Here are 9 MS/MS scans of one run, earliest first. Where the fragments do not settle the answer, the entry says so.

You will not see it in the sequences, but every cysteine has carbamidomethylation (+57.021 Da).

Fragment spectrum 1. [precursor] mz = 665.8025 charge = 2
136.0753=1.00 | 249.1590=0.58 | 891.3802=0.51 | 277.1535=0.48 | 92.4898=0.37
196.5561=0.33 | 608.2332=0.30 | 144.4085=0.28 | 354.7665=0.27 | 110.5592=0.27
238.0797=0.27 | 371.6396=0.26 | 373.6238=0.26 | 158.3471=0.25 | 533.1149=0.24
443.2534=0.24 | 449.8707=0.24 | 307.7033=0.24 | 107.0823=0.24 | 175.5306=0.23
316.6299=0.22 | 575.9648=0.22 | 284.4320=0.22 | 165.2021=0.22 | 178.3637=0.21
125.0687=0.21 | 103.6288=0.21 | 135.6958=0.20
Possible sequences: {"LYYPCQETEK": "tentative, 60%", "none of these": "tentative, 40%"}
Observed mass: 1329.590 Da
Peak annotations: immonium Y 136.0753, a2 249.1590, b2 277.1535, y7 891.3802

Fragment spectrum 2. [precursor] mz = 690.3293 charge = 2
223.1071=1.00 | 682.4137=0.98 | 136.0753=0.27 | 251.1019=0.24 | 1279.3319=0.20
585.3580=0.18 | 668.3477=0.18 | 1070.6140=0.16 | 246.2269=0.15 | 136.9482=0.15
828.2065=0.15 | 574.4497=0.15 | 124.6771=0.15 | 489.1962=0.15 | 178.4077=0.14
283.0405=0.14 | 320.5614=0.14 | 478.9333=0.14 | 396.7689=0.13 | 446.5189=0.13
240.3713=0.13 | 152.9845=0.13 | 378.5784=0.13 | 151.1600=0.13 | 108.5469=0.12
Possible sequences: {"SYTGECPPVELK": "good, 90%"}
Taxon: Sparus aurata
Observed mass: 1378.644 Da
Peak annotations: immonium Y 136.0753, a2 223.1071, b2 251.1019, y5 585.3580, y6 682.4137

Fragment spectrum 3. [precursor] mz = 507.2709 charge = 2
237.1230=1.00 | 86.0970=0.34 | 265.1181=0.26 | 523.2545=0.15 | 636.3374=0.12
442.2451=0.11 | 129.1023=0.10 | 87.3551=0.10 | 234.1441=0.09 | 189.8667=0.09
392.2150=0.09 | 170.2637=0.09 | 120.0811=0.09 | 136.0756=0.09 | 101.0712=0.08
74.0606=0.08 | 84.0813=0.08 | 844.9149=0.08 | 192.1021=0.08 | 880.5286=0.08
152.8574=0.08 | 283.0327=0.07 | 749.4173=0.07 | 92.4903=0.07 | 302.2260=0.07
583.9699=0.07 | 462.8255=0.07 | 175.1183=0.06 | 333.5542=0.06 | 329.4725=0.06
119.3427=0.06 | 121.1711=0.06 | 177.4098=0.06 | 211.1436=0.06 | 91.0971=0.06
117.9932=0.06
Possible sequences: {"TYLIMGTSK": "firm, 99%"}
Observed mass: 1012.527 Da
Peak annotations: a1 74.0606, immonium K-17 84.0813, immonium L/I 86.0970, y1-18 129.1023, immonium Y 136.0756, y2 234.1441, a2 237.1230, b2 265.1181, y4 392.2150, y5 523.2545, y6 636.3374, y7 749.4173

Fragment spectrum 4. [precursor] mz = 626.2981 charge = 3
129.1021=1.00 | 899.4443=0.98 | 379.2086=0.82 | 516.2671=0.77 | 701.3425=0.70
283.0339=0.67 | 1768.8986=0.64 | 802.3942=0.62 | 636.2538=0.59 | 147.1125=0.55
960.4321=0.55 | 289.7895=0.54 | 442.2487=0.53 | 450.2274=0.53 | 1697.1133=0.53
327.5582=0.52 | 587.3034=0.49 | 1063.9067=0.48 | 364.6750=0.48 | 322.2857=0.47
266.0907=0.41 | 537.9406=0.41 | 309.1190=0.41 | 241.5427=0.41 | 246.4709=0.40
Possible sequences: {"(pyro)-QLGCGHAISAPTNAHFGR": "good, 90%"}
Observed mass: 1875.872 Da
Peak annotations: y3 379.2086, y8^2 450.2274, y4 516.2671, y5 587.3034, b6 636.2538, y6 701.3425, y7 802.3942, y8 899.4443, b10-18 960.4321

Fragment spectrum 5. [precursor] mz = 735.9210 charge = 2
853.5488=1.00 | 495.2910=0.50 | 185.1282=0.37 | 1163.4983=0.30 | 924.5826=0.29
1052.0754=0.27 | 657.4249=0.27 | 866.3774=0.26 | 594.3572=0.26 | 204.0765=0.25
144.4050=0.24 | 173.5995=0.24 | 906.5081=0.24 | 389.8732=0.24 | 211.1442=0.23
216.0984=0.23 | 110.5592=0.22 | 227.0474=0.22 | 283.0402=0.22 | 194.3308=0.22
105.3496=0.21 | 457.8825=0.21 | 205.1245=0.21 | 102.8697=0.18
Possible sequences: {"IATCTAPVNIAVIK": "good, 90%"}
Taxon: Sparus aurata
Observed mass: 1469.827 Da
Peak annotations: b2 185.1282, PVNIA internal 495.2910, PVNIAV internal 594.3572, y6 657.4249, y8 853.5488, y9 924.5826

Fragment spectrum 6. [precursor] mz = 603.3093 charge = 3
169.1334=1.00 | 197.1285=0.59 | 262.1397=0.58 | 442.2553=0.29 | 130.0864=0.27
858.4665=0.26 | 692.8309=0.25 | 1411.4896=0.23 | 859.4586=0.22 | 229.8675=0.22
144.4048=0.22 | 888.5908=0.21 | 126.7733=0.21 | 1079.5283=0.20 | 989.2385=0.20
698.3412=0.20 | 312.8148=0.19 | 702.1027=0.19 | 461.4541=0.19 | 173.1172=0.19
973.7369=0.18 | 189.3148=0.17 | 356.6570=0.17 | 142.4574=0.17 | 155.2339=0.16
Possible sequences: {"GAPVVASFPHFHLADDK": "good, 90%"}
Taxon: Sparus aurata
Observed mass: 1806.906 Da
Peak annotations: y1-17 130.0864, y2 262.1397, y12^2 692.8309, y6 698.3412, y9 1079.5283

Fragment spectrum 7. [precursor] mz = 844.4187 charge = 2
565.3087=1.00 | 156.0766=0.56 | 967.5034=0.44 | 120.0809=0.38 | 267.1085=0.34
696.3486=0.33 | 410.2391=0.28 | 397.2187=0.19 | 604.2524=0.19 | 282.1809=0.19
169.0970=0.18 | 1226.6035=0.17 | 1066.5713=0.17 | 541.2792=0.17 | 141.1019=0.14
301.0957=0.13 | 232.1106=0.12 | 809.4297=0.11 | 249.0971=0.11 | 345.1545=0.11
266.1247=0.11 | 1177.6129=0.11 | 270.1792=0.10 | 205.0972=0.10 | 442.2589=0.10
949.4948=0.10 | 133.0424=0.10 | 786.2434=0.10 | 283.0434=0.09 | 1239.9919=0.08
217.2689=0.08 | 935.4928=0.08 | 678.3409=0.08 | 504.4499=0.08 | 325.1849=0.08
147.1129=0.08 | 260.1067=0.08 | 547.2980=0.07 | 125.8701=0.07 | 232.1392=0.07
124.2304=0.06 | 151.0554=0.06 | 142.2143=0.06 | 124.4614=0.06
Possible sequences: {"VGFGTCVGTIMPALQH": "firm, 99%"}
Taxon: Sparus aurata
Observed mass: 1686.823 Da
Peak annotations: immonium F 120.0809, immonium C(cam) 133.0424, PA-28 internal 141.1019, y1 156.0766, PA internal 169.0970, GF internal 205.0972, CV-28 internal 232.1106, CV internal 260.1067, y2-18 266.1247, y2-17 267.1085, PAL internal 282.1809, y3 397.2187, PALQ internal 410.2391, y5 565.3087, b6-18 604.2524, y6 696.3486, y7 809.4297, y9-18 949.4948, y9 967.5034, y10 1066.5713, y11 1226.6035

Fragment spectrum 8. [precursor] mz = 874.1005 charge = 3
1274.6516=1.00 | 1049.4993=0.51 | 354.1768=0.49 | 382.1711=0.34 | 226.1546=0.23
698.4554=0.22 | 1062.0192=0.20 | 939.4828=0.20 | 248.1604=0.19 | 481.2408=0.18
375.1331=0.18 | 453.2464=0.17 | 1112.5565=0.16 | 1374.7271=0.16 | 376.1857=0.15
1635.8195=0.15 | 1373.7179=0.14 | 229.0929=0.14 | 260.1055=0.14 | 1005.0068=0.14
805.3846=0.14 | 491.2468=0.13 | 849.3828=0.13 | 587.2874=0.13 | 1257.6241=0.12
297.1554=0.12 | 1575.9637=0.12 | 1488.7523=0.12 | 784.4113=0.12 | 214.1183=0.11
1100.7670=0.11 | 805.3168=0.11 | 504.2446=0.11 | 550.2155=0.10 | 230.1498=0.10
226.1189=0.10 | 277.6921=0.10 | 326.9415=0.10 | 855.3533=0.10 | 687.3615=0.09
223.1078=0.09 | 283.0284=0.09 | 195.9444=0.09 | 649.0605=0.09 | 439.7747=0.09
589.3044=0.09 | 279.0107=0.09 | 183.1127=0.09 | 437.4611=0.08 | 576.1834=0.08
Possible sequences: {"GLGGNVDMGALFDVPKPFWQNETK": "good, 90%"}
Taxon: Sparus aurata
Observed mass: 2619.280 Da
Peak annotations: NV internal 214.1183, PK internal 226.1546, GGN internal 229.0929, y2-18 230.1498, y2 248.1604, MGA internal 260.1055, DMGA internal 375.1331, LFD internal 376.1857, b5-17 382.1711, b6-17 481.2408, y4 491.2468, y9^2 589.3044, y11^2 687.3615, PKPFWQ internal 784.4113, y6 805.3846, y8 1049.4993, y18^2 1062.0192, y10-17 1257.6241, y10 1274.6516, y11 1373.7179, y11 13C 1374.7271, y12 1488.7523, y13 1635.8195

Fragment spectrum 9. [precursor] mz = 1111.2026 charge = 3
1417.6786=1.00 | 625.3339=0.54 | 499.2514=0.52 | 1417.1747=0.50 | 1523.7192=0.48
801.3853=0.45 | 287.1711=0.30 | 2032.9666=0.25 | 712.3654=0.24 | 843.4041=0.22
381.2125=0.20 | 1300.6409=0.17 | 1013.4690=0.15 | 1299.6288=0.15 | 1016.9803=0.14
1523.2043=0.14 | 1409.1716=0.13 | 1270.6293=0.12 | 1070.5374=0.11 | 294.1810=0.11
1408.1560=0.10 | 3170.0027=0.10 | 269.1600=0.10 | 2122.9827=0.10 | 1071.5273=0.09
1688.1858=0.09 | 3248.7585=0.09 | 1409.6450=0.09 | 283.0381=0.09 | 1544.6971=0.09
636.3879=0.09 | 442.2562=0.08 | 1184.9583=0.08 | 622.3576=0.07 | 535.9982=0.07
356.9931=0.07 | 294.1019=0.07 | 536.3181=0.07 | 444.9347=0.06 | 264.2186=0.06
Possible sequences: {"TGKPDPGEVFRDPPFQFNTMNLMSPFSFK": "good, 90%"}
Taxon: Sparus aurata
Observed mass: 3330.586 Da
Peak annotations: b3-18 269.1600, b3 287.1711, y2 294.1810, y3 381.2125, b5 499.2514, y5 625.3339, y6 712.3654, y7 843.4041, y17^2 1016.9803, y9 1070.5374, b12 1299.6288, b12 13C 1300.6409, y24-18^2 1408.1560, y24^2 1417.1747, y24^2 13C 1417.6786, y26^2 1523.2043, y17 2032.9666

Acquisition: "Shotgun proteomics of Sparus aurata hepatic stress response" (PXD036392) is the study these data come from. This one is from Sparus aurata. Sample details: material: liver; trial: net handling; time: 45 days. Digestion: trypsin. Spectra from Q Exactive.